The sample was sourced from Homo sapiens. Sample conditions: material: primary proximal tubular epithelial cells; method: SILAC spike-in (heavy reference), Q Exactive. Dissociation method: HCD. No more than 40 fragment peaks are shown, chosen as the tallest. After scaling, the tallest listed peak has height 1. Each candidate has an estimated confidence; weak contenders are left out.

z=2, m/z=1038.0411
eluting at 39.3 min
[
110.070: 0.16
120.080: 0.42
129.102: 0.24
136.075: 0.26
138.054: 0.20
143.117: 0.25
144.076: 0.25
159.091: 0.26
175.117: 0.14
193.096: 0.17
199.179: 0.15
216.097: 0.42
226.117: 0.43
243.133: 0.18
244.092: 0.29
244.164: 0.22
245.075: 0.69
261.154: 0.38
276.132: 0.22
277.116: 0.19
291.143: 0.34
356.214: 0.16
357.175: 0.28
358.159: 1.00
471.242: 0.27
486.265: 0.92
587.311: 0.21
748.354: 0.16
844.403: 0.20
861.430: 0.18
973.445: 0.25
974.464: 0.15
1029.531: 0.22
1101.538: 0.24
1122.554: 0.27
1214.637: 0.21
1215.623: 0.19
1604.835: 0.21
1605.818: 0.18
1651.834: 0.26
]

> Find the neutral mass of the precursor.
2074.068 Da, where the mass equals 2 times (m/z − 1.00728).

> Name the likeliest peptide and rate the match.
DQ[+0.9840]LIYNLLKEEQTPQNK (confidence 99%)

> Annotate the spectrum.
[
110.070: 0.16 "n/a"
120.080: 0.42 "n/a"
129.102: 0.24 "y1-H2O"
136.075: 0.26 "immonium Y"
138.054: 0.20 "n/a"
143.117: 0.25 "n/a"
144.076: 0.25 "n/a"
159.091: 0.26 "n/a"
175.117: 0.14 "n/a"
193.096: 0.17 "n/a"
199.179: 0.15 "n/a"
216.097: 0.42 "n/a"
226.117: 0.43 "internal-PQ"
243.133: 0.18 "internal-Q[+0.9840]L"
244.092: 0.29 "n/a"
244.164: 0.22 "n/a"
245.075: 0.69 "b2"
261.154: 0.38 "y2"
276.132: 0.22 "n/a"
277.116: 0.19 "n/a"
291.143: 0.34 "n/a"
356.214: 0.16 "internal-Q[+0.9840]LI"
357.175: 0.28 "n/a"
358.159: 1.00 "b3"
471.242: 0.27 "b4"
486.265: 0.92 "y4"
587.311: 0.21 "y5"
748.354: 0.16 "b6"
844.403: 0.20 "y7"
861.430: 0.18 "b7"
973.445: 0.25 "y8"
974.464: 0.15 "n/a"
1029.531: 0.22 "p-NH3^2"
1101.538: 0.24 "y9"
1122.554: 0.27 "n/a"
1214.637: 0.21 "y10"
1215.623: 0.19 "n/a"
1604.835: 0.21 "y13"
1605.818: 0.18 "n/a"
1651.834: 0.26 "n/a"
]

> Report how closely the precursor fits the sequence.
Error +4.5 ppm vs. calculated m/z 1038.0364.

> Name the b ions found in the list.
b2, b3, b4, b6 and b7.

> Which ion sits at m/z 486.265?
mz=486.265; ion=y4; description=the last 4 residues (PQNK), charge 1+